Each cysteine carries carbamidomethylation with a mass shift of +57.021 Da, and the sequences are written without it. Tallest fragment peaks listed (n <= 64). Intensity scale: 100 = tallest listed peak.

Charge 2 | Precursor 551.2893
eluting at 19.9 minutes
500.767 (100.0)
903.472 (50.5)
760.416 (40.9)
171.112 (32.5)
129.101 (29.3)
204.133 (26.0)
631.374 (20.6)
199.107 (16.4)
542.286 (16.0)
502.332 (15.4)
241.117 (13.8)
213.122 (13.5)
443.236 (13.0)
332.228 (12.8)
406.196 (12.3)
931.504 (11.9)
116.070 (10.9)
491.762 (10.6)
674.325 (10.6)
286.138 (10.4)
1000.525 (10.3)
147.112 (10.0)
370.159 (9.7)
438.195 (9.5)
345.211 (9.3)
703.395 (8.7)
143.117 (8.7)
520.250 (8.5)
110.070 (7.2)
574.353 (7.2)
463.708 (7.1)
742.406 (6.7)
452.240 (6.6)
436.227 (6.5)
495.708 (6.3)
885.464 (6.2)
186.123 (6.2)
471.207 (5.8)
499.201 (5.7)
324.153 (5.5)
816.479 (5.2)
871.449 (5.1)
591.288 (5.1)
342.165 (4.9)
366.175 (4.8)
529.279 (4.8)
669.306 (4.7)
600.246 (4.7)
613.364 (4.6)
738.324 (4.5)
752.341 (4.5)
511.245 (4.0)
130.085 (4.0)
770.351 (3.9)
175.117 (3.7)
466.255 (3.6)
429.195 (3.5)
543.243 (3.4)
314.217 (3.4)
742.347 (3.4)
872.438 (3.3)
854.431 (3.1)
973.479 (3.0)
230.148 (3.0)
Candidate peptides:
  TPE(+14.02)EEGLKGK | 0.90
Mods: methylation on E3
Chemical formula: C47H80N12O18
Error: -6.6 ppm
Intensity explained: 73%
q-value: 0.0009
Protein's organism: Flavobacterium johnsoniae
Observed mass: 1100.564 Da
Order taken from the database: G6-L7
What each peak is: y1-H2O (129.101), y1-NH3 (130.085), y1 (147.112), a2 (171.112), y2-H2O (186.123), b2 (199.107), y2 (204.133), internal-PE(+14.02)-CO (213.122), internal-PE(+14.02) (241.117), y3-H2O (314.217), b3-H2O (324.153), y3 (332.228), b3 (342.165), internal-PE(+14.02)E (370.159), internal-EEGL (429.195), y8-H2O 2+ (443.236), y8 2+ (452.240), b4 (471.207), y9-H2O 2+ (491.762), internal-PE(+14.02)EE (499.201), y9 2+ (500.767), y5 (502.332), prec-H2O 2+ (542.286), b5 (600.246), y6-H2O (613.364), y6 (631.374), internal-PE(+14.02)EEGL (669.306), y7-H2O (742.406), b7-H2O (752.341), y7 (760.416), b7 (770.351), y8-H2O (885.464), y8 (903.472), y9 (1000.525)

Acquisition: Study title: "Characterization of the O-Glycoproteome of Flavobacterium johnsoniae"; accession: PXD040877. Sample origin: Flavobacterium johnsoniae UW101. Sample details: strain: UW101; material: soluble fraction; extract: SDS-PAGE gel bands, trypsin digest. The peptides result from digestion with trypsin. MS/MS acquired on Orbitrap Fusion Lumos.